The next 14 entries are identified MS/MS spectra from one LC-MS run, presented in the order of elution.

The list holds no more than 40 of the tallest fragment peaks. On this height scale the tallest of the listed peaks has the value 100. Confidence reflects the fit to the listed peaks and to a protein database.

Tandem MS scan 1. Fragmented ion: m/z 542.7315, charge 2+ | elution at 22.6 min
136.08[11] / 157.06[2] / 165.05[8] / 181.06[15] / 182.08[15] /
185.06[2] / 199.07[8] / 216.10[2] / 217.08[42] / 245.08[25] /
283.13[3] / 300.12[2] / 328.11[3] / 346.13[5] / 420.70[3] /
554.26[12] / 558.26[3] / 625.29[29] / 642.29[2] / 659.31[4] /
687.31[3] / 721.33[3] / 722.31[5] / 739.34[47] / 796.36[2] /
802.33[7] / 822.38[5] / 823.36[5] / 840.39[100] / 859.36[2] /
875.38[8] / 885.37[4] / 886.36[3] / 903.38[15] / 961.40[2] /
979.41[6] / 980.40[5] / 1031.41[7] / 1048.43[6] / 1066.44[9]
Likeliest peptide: DETNARDTY
Confidence: near certain
Elemental formula: C43H65N13O20
Protein match: Transcription elongation factor A protein 1 (TCEA1, P23193)
Interpreted peaks:
136.08[11] (immonium Y) / 157.06[2] (none) / 165.05[8] (none) / 181.06[15] (none) / 182.08[15] (y1) /
185.06[2] (none) / 199.07[8] (none) / 216.10[2] (int. TN) / 217.08[42] (a2) / 245.08[25] (b2) /
283.13[3] (y2) / 300.12[2] (none) / 328.11[3] (b3-H2O) / 346.13[5] (b3) / 420.70[3] (y7^2) /
554.26[12] (y4) / 558.26[3] (none) / 625.29[29] (y5) / 642.29[2] (none) / 659.31[4] (a6) /
687.31[3] (b6) / 721.33[3] (y6-H2O) / 722.31[5] (y6-NH3) / 739.34[47] (y6) / 796.36[2] (none) /
802.33[7] (b7) / 822.38[5] (y7-H2O) / 823.36[5] (y7-NH3) / 840.39[100] (y7) / 859.36[2] (none) /
875.38[8] (a8) / 885.37[4] (b8-H2O) / 886.36[3] (b8-NH3) / 903.38[15] (b8) / 961.40[2] (none) /
979.41[6] (none) / 980.40[5] (none) / 1031.41[7] (none) / 1048.43[6] (none) / 1066.44[9] (none)

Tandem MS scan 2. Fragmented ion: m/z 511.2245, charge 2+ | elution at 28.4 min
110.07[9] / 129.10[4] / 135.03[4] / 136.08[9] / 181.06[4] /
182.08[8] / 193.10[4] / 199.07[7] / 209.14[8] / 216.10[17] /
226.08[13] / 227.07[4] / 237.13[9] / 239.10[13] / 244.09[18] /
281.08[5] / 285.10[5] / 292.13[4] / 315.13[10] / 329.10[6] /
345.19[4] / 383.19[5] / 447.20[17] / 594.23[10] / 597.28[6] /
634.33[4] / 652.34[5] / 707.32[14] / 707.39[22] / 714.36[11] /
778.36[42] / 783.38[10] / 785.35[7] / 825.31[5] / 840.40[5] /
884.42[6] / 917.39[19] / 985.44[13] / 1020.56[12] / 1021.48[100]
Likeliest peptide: NEAIM[Oxidation]HQY
Confidence: near certain
Elemental formula: C43H64N12O15S
Protein match: Serine protease FAM111B (FAM111B, Q6SJ93)
Interpreted peaks:
110.07[9] (immonium H) / 129.10[4] (none) / 135.03[4] (none) / 136.08[9] (immonium Y) / 181.06[4] (none) /
182.08[8] (y1) / 193.10[4] (none) / 199.07[7] (none) / 209.14[8] (none) / 216.10[17] (a2) /
226.08[13] (b2-H2O) / 227.07[4] (b2-NH3) / 237.13[9] (none) / 239.10[13] (none) / 244.09[18] (b2) /
281.08[5] (none) / 285.10[5] (none) / 292.13[4] (y2-H2O) / 315.13[10] (b3) / 329.10[6] (none) /
345.19[4] (none) / 383.19[5] (none) / 447.20[17] (y3) / 594.23[10] (y4) / 597.28[6] (none) /
634.33[4] (none) / 652.34[5] (none) / 707.32[14] (y5) / 707.39[22] (none) / 714.36[11] (y6-CH4SO) /
778.36[42] (y6) / 783.38[10] (none) / 785.35[7] (none) / 825.31[5] (none) / 840.40[5] (none) /
884.42[6] (none) / 917.39[19] (none) / 985.44[13] (none) / 1020.56[12] (none) / 1021.48[100] (none)

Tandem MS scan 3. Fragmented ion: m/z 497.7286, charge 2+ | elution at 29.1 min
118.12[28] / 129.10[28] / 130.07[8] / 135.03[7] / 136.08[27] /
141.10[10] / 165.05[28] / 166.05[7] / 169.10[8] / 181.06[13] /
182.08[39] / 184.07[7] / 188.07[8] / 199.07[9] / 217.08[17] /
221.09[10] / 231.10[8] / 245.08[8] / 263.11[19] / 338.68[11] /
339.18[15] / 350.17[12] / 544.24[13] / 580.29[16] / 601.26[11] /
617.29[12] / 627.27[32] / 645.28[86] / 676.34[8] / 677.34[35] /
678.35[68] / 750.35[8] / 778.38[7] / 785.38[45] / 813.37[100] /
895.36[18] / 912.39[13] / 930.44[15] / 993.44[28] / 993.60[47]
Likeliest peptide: REEETPAY
Confidence: very likely
Elemental formula: C42H63N11O17
Protein match: Protein OS-9 (OS9, Q13438)
Interpreted peaks:
118.12[28] (none) / 129.10[28] (none) / 130.07[8] (none) / 135.03[7] (none) / 136.08[27] (immonium Y) /
141.10[10] (none) / 165.05[28] (none) / 166.05[7] (none) / 169.10[8] (none) / 181.06[13] (none) /
182.08[39] (y1) / 184.07[7] (none) / 188.07[8] (none) / 199.07[9] (none) / 217.08[17] (none) /
221.09[10] (none) / 231.10[8] (none) / 245.08[8] (none) / 263.11[19] (none) / 338.68[11] (none) /
339.18[15] (none) / 350.17[12] (y3) / 544.24[13] (b4) / 580.29[16] (none) / 601.26[11] (none) /
617.29[12] (a5) / 627.27[32] (b5-H2O) / 645.28[86] (b5) / 676.34[8] (none) / 677.34[35] (none) /
678.35[68] (none) / 750.35[8] (none) / 778.38[7] (none) / 785.38[45] (a7) / 813.37[100] (b7) /
895.36[18] (none) / 912.39[13] (none) / 930.44[15] (none) / 993.44[28] (none) / 993.60[47] (none)

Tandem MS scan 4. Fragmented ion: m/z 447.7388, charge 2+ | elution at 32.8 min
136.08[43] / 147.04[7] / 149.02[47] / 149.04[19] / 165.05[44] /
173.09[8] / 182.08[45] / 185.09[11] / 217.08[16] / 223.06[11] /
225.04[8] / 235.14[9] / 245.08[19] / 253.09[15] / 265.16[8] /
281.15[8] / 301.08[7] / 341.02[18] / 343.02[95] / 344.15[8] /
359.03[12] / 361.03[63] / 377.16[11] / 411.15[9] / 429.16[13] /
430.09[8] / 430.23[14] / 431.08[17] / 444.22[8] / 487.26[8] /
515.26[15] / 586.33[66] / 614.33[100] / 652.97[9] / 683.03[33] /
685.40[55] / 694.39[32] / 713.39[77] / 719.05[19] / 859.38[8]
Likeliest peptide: AESRAVVY
Confidence: near certain
Elemental formula: C39H63N11O13
Protein match: Trafficking protein particle complex subunit 10 (TRAPPC10, P48553)
Interpreted peaks:
136.08[43] (immonium Y) / 147.04[7] (none) / 149.02[47] (none) / 149.04[19] (none) / 165.05[44] (none) /
173.09[8] (a2) / 182.08[45] (y1) / 185.09[11] (none) / 217.08[16] (none) / 223.06[11] (none) /
225.04[8] (none) / 235.14[9] (none) / 245.08[19] (none) / 253.09[15] (none) / 265.16[8] (none) /
281.15[8] (y2) / 301.08[7] (none) / 341.02[18] (none) / 343.02[95] (none) / 344.15[8] (none) /
359.03[12] (none) / 361.03[63] (none) / 377.16[11] (none) / 411.15[9] (none) / 429.16[13] (none) /
430.09[8] (none) / 430.23[14] (none) / 431.08[17] (none) / 444.22[8] (b4) / 487.26[8] (a5) /
515.26[15] (b5) / 586.33[66] (a6) / 614.33[100] (b6) / 652.97[9] (none) / 683.03[33] (none) /
685.40[55] (a7) / 694.39[32] (y6) / 713.39[77] (b7) / 719.05[19] (none) / 859.38[8] (none)

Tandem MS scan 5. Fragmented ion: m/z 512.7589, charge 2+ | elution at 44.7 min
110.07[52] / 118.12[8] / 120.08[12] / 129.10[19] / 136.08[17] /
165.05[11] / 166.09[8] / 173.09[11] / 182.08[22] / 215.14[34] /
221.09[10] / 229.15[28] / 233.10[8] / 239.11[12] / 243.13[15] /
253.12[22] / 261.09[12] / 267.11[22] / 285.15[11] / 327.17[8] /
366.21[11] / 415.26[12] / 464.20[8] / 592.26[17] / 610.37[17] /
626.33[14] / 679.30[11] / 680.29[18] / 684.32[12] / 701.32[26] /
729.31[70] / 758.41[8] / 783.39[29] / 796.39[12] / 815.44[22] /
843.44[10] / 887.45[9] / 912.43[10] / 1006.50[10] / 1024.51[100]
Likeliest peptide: HEYKLTAY
Confidence: near certain
Elemental formula: C48H69N11O14
Protein match: General transcription and DNA repair factor IIH helicase/translocase subunit XPB (ERCC3, P19447)
Interpreted peaks:
110.07[52] (immonium H) / 118.12[8] (none) / 120.08[12] (none) / 129.10[19] (none) / 136.08[17] (immonium Y) /
165.05[11] (none) / 166.09[8] (none) / 173.09[11] (none) / 182.08[22] (y1) / 215.14[34] (none) /
221.09[10] (none) / 229.15[28] (none) / 233.10[8] (none) / 239.11[12] (a2) / 243.13[15] (none) /
253.12[22] (y2) / 261.09[12] (none) / 267.11[22] (b2) / 285.15[11] (none) / 327.17[8] (b5-H2O^2) /
366.21[11] (none) / 415.26[12] (none) / 464.20[8] (none) / 592.26[17] (none) / 610.37[17] (none) /
626.33[14] (none) / 679.30[11] (none) / 680.29[18] (none) / 684.32[12] (none) / 701.32[26] (none) /
729.31[70] (none) / 758.41[8] (y6) / 783.39[29] (none) / 796.39[12] (none) / 815.44[22] (a7) /
843.44[10] (b7) / 887.45[9] (y7) / 912.43[10] (none) / 1006.50[10] (none) / 1024.51[100] (precursor)

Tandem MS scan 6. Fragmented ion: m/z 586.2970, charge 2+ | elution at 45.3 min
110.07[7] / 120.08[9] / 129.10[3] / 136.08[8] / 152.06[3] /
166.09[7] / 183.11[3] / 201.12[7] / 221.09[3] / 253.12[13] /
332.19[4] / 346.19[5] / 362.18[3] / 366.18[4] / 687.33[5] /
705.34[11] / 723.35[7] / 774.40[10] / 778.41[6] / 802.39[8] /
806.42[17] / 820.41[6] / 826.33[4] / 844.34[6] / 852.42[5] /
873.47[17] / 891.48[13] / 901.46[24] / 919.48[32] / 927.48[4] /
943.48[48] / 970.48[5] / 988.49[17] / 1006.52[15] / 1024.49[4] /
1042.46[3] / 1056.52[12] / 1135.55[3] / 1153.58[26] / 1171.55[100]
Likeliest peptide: EVHNRSPVSF
Confidence: near certain
Elemental formula: C51H78N16O16
Protein match: Serine/threonine-protein kinase SIK2 (SIK2, Q9H0K1)
Interpreted peaks:
110.07[7] (immonium H) / 120.08[9] (immonium F) / 129.10[3] (none) / 136.08[8] (none) / 152.06[3] (none) /
166.09[7] (y1) / 183.11[3] (none) / 201.12[7] (a2) / 221.09[3] (none) / 253.12[13] (y2) /
332.19[4] (none) / 346.19[5] (none) / 362.18[3] (b6^2) / 366.18[4] (b3) / 687.33[5] (none) /
705.34[11] (b6-H2O) / 723.35[7] (b6) / 774.40[10] (none) / 778.41[6] (none) / 802.39[8] (b7-H2O) /
806.42[17] (y7) / 820.41[6] (b7) / 826.33[4] (none) / 844.34[6] (none) / 852.42[5] (none) /
873.47[17] (none) / 891.48[13] (a8) / 901.46[24] (b8-H2O) / 919.48[32] (b8) / 927.48[4] (none) /
943.48[48] (y8) / 970.48[5] (none) / 988.49[17] (b9-H2O) / 1006.52[15] (b9) / 1024.49[4] (none) /
1042.46[3] (none) / 1056.52[12] (none) / 1135.55[3] (none) / 1153.58[26] (none) / 1171.55[100] (none)

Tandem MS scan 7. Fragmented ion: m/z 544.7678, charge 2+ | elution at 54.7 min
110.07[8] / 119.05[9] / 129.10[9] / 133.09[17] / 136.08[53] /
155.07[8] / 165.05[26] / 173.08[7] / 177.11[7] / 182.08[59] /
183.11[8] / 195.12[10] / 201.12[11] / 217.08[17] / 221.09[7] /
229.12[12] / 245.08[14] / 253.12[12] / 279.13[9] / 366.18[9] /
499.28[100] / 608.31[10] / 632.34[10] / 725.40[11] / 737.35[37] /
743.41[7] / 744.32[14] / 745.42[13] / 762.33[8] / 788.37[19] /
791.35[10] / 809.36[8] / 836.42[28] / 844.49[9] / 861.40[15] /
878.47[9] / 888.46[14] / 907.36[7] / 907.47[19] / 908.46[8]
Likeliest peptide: VEHIEEVAY
Confidence: near certain
Elemental formula: C49H73N11O17
Protein match: Grainyhead-like protein 3 homolog (GRHL3, Q8TE85)
Interpreted peaks:
110.07[8] (immonium H) / 119.05[9] (none) / 129.10[9] (none) / 133.09[17] (none) / 136.08[53] (immonium Y) /
155.07[8] (none) / 165.05[26] (none) / 173.08[7] (none) / 177.11[7] (none) / 182.08[59] (y1) /
183.11[8] (none) / 195.12[10] (none) / 201.12[11] (a2) / 217.08[17] (none) / 221.09[7] (none) /
229.12[12] (b2) / 245.08[14] (none) / 253.12[12] (y2) / 279.13[9] (none) / 366.18[9] (b3) /
499.28[100] (none) / 608.31[10] (b5) / 632.34[10] (none) / 725.40[11] (none) / 737.35[37] (b6) /
743.41[7] (none) / 744.32[14] (none) / 745.42[13] (none) / 762.33[8] (none) / 788.37[19] (none) /
791.35[10] (none) / 809.36[8] (none) / 836.42[28] (b7) / 844.49[9] (none) / 861.40[15] (none) /
878.47[9] (none) / 888.46[14] (none) / 907.36[7] (none) / 907.47[19] (none) / 908.46[8] (none)

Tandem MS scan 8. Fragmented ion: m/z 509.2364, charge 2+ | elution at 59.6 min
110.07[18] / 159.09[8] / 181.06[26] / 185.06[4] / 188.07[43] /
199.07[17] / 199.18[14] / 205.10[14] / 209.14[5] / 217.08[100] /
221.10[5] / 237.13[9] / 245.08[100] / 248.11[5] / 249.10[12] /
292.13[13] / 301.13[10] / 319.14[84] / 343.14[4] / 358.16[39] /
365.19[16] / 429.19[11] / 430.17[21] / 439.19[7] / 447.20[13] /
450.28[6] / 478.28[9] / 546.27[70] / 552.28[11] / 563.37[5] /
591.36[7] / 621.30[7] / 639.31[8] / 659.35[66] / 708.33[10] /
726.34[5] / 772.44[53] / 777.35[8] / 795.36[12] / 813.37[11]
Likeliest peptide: HVSDLSSSW
Confidence: near certain
Elemental formula: C44H64N12O16
Protein match: [F-actin]-monooxygenase MICAL1 (MICAL1, Q8TDZ2)
Interpreted peaks:
110.07[18] (immonium H) / 159.09[8] (immonium W) / 181.06[26] (none) / 185.06[4] (none) / 188.07[43] (none) /
199.07[17] (none) / 199.18[14] (none) / 205.10[14] (y1) / 209.14[5] (a2) / 217.08[100] (none) /
221.10[5] (none) / 237.13[9] (b2) / 245.08[100] (none) / 248.11[5] (none) / 249.10[12] (none) /
292.13[13] (y2) / 301.13[10] (none) / 319.14[84] (none) / 343.14[4] (none) / 358.16[39] (none) /
365.19[16] (none) / 429.19[11] (none) / 430.17[21] (none) / 439.19[7] (b4) / 447.20[13] (none) /
450.28[6] (none) / 478.28[9] (none) / 546.27[70] (none) / 552.28[11] (b5) / 563.37[5] (none) /
591.36[7] (none) / 621.30[7] (b6-H2O) / 639.31[8] (b6) / 659.35[66] (none) / 708.33[10] (b7-H2O) /
726.34[5] (b7) / 772.44[53] (none) / 777.35[8] (none) / 795.36[12] (b8-H2O) / 813.37[11] (b8)
Probable co-eluting peptide: DELIVQHY (2+, m/z 508.76): b2 245.08, y2 319.14, b3 358.16, y3 447.20, y4 546.27, y5 659.35, y6 772.44

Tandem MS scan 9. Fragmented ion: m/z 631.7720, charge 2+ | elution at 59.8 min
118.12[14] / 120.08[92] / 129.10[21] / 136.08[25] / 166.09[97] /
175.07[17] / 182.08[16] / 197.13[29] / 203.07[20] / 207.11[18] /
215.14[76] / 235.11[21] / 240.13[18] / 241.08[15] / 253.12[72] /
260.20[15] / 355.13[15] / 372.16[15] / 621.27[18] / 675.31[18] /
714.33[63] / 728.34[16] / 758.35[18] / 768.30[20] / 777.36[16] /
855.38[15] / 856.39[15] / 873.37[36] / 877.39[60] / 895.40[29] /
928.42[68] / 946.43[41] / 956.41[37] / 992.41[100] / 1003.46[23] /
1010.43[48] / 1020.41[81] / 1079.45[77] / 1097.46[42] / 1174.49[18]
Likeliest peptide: EIM[Oxidation]DRAYDSF
Confidence: near certain
Elemental formula: C54H79N13O20S
Protein match: Intermembrane lipid transfer protein VPS13A (VPS13A, Q96RL7)
Interpreted peaks:
118.12[14] (none) / 120.08[92] (immonium F) / 129.10[21] (none) / 136.08[25] (immonium Y) / 166.09[97] (y1) /
175.07[17] (int. DS-CO) / 182.08[16] (none) / 197.13[29] (none) / 203.07[20] (int. DS) / 207.11[18] (none) /
215.14[76] (a2) / 235.11[21] (y2-H2O) / 240.13[18] (none) / 241.08[15] (none) / 253.12[72] (y2) /
260.20[15] (none) / 355.13[15] (none) / 372.16[15] (b3-H2O) / 621.27[18] (none) / 675.31[18] (none) /
714.33[63] (b6-H2O) / 728.34[16] (none) / 758.35[18] (y6) / 768.30[20] (none) / 777.36[16] (none) /
855.38[15] (none) / 856.39[15] (none) / 873.37[36] (y7) / 877.39[60] (b7-H2O) / 895.40[29] (b7) /
928.42[68] (none) / 946.43[41] (b8-CH4SO) / 956.41[37] (y8-CH4SO) / 992.41[100] (b8-H2O) / 1003.46[23] (none) /
1010.43[48] (b8) / 1020.41[81] (y8) / 1079.45[77] (b9-H2O) / 1097.46[42] (b9) / 1174.49[18] (none)

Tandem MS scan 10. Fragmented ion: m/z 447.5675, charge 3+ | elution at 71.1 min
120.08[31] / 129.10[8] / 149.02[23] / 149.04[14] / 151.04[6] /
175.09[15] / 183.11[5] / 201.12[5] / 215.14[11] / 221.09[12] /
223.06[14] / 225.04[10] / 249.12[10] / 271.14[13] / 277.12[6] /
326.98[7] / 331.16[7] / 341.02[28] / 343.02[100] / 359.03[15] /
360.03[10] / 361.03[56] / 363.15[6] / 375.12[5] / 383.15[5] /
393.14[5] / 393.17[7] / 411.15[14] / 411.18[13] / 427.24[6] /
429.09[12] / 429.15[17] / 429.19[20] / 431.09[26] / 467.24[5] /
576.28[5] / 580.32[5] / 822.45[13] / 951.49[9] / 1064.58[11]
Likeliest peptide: FEIEELNRKY
Confidence: very likely
Elemental formula: C61H93N15O19
Protein match: Laminin subunit gamma-1 (LAMC1, P11047)
Interpreted peaks:
120.08[31] (immonium F) / 129.10[8] (none) / 149.02[23] (none) / 149.04[14] (none) / 151.04[6] (none) /
175.09[15] (none) / 183.11[5] (none) / 201.12[5] (none) / 215.14[11] (none) / 221.09[12] (none) /
223.06[14] (none) / 225.04[10] (none) / 249.12[10] (a2) / 271.14[13] (none) / 277.12[6] (b2) /
326.98[7] (none) / 331.16[7] (none) / 341.02[28] (none) / 343.02[100] (none) / 359.03[15] (none) /
360.03[10] (none) / 361.03[56] (none) / 363.15[6] (none) / 375.12[5] (none) / 383.15[5] (none) /
393.14[5] (none) / 393.17[7] (none) / 411.15[14] (none) / 411.18[13] (none) / 427.24[6] (none) /
429.09[12] (none) / 429.15[17] (none) / 429.19[20] (none) / 431.09[26] (none) / 467.24[5] (y7-H2O^2) /
576.28[5] (none) / 580.32[5] (y4) / 822.45[13] (y6) / 951.49[9] (y7) / 1064.58[11] (y8)

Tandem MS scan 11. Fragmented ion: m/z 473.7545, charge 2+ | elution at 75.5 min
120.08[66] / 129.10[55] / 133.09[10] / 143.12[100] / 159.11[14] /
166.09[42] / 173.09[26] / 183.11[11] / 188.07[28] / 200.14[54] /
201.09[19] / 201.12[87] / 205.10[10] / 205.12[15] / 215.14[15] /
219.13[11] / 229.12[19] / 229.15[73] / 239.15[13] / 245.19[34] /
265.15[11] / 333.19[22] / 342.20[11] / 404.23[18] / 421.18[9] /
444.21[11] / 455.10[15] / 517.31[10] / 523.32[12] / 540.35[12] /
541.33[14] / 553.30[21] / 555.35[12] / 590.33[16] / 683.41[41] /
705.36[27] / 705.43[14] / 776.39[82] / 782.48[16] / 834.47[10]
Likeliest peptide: GIADSVAKW
Confidence: near certain
Elemental formula: C43H67N11O13
Protein match: Rab3 GTPase-activating protein non-catalytic subunit (RAB3GAP2, Q9H2M9)
Interpreted peaks:
120.08[66] (none) / 129.10[55] (none) / 133.09[10] (none) / 143.12[100] (a2) / 159.11[14] (none) /
166.09[42] (none) / 173.09[26] (none) / 183.11[11] (none) / 188.07[28] (none) / 200.14[54] (none) /
201.09[19] (none) / 201.12[87] (none) / 205.10[10] (y1) / 205.12[15] (none) / 215.14[15] (none) /
219.13[11] (none) / 229.12[19] (none) / 229.15[73] (none) / 239.15[13] (none) / 245.19[34] (none) /
265.15[11] (none) / 333.19[22] (y2) / 342.20[11] (none) / 404.23[18] (y3) / 421.18[9] (none) /
444.21[11] (b5) / 455.10[15] (none) / 517.31[10] (none) / 523.32[12] (none) / 540.35[12] (none) /
541.33[14] (none) / 553.30[21] (none) / 555.35[12] (none) / 590.33[16] (y5) / 683.41[41] (none) /
705.36[27] (y6) / 705.43[14] (none) / 776.39[82] (y7) / 782.48[16] (none) / 834.47[10] (none)

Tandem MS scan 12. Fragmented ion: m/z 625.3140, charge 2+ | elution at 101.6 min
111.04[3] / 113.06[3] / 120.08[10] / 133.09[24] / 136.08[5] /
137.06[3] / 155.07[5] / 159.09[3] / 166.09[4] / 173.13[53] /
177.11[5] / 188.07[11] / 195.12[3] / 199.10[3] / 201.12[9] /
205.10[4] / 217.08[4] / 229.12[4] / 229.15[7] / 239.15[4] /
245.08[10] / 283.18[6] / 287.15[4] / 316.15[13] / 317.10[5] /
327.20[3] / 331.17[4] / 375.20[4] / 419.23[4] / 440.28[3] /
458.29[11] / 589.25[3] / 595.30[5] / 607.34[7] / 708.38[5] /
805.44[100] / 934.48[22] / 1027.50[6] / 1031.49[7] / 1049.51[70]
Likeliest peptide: SIDEPLFRSW
Confidence: near certain
Elemental formula: C58H84N14O17
Protein match: E3 ubiquitin-protein ligase RNF213 (RNF213, Q63HN8)
Interpreted peaks:
111.04[3] (none) / 113.06[3] (none) / 120.08[10] (immonium F) / 133.09[24] (none) / 136.08[5] (none) /
137.06[3] (none) / 155.07[5] (none) / 159.09[3] (immonium W) / 166.09[4] (none) / 173.13[53] (a2) /
177.11[5] (none) / 188.07[11] (none) / 195.12[3] (none) / 199.10[3] (none) / 201.12[9] (b2) /
205.10[4] (y1) / 217.08[4] (int. DE-CO) / 229.12[4] (int. ID) / 229.15[7] (none) / 239.15[4] (none) /
245.08[10] (int. DE) / 283.18[6] (none) / 287.15[4] (none) / 316.15[13] (b3) / 317.10[5] (none) /
327.20[3] (none) / 331.17[4] (none) / 375.20[4] (none) / 419.23[4] (none) / 440.28[3] (none) /
458.29[11] (none) / 589.25[3] (none) / 595.30[5] (y4) / 607.34[7] (none) / 708.38[5] (y5) /
805.44[100] (y6) / 934.48[22] (y7) / 1027.50[6] (none) / 1031.49[7] (y8-H2O) / 1049.51[70] (y8)

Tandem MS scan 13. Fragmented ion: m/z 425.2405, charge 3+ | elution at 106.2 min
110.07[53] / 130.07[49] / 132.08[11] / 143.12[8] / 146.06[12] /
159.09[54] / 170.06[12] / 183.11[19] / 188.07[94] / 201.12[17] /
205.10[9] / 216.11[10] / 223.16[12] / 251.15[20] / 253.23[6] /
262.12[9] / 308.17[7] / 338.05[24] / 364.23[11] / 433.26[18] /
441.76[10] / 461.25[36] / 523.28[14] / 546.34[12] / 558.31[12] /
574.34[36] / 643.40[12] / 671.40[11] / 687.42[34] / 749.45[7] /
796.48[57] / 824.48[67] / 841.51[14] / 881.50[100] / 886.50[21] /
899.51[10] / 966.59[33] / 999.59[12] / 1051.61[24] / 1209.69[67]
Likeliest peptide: EVLHILHGLGW
Confidence: very likely
Elemental formula: C61H92N16O14
Protein match: Zinc finger protein basonuclin-2 (BNC2, Q6ZN30)
Interpreted peaks:
110.07[53] (immonium H) / 130.07[49] (none) / 132.08[11] (none) / 143.12[8] (none) / 146.06[12] (none) /
159.09[54] (immonium W) / 170.06[12] (none) / 183.11[19] (none) / 188.07[94] (none) / 201.12[17] (a2) /
205.10[9] (y1) / 216.11[10] (none) / 223.16[12] (int. LH-CO) / 251.15[20] (int. LH) / 253.23[6] (none) /
262.12[9] (y2) / 308.17[7] (int. LHG) / 338.05[24] (none) / 364.23[11] (int. LHI) / 433.26[18] (none) /
441.76[10] (none) / 461.25[36] (b4-H2O) / 523.28[14] (none) / 546.34[12] (none) / 558.31[12] (none) /
574.34[36] (b5-H2O) / 643.40[12] (none) / 671.40[11] (none) / 687.42[34] (b6-H2O) / 749.45[7] (none) /
796.48[57] (none) / 824.48[67] (b7-H2O) / 841.51[14] (none) / 881.50[100] (b8-H2O) / 886.50[21] (none) /
899.51[10] (b8) / 966.59[33] (none) / 999.59[12] (none) / 1051.61[24] (b10-H2O) / 1209.69[67] (none)

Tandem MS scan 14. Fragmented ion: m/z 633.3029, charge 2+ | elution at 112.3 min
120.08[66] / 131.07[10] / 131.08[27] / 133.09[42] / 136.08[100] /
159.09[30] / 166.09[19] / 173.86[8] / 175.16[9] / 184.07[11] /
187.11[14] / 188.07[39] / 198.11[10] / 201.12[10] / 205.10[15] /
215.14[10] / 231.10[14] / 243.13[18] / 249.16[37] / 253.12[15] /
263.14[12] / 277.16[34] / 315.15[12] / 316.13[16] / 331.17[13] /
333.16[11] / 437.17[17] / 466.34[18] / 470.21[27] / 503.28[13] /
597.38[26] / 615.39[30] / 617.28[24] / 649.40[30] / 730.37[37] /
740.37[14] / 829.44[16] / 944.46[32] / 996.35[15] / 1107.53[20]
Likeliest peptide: SAYDVLFHQW
Confidence: near certain
Elemental formula: C61H80N14O16
Protein match: Maestro heat-like repeat-containing protein family member 1 (MROH1, Q8NDA8)
Interpreted peaks:
120.08[66] (immonium F) / 131.07[10] (none) / 131.08[27] (a2) / 133.09[42] (none) / 136.08[100] (immonium Y) /
159.09[30] (immonium W) / 166.09[19] (none) / 173.86[8] (none) / 175.16[9] (none) / 184.07[11] (none) /
187.11[14] (none) / 188.07[39] (none) / 198.11[10] (none) / 201.12[10] (none) / 205.10[15] (y1) /
215.14[10] (none) / 231.10[14] (none) / 243.13[18] (none) / 249.16[37] (none) / 253.12[15] (none) /
263.14[12] (none) / 277.16[34] (none) / 315.15[12] (y2-H2O) / 316.13[16] (y2-NH3) / 331.17[13] (none) /
333.16[11] (y2) / 437.17[17] (b4) / 466.34[18] (none) / 470.21[27] (y3) / 503.28[13] (none) /
597.38[26] (none) / 615.39[30] (none) / 617.28[24] (y4) / 649.40[30] (none) / 730.37[37] (y5) /
740.37[14] (none) / 829.44[16] (y6) / 944.46[32] (y7) / 996.35[15] (none) / 1107.53[20] (y8)

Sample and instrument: The specimen is from Homo sapiens. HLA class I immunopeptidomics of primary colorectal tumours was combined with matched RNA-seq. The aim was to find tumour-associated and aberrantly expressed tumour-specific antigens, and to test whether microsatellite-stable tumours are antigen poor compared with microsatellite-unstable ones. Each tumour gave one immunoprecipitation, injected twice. Experimental condition: material: primary tumor tissue (large intestine); clinical group: colorectal adenocarcinoma; extract: HLA class I peptides (W6/32 immunoprecipitation). Peptides analyzed as is, no protease digest. The mass spectrometer was Orbitrap Ascend.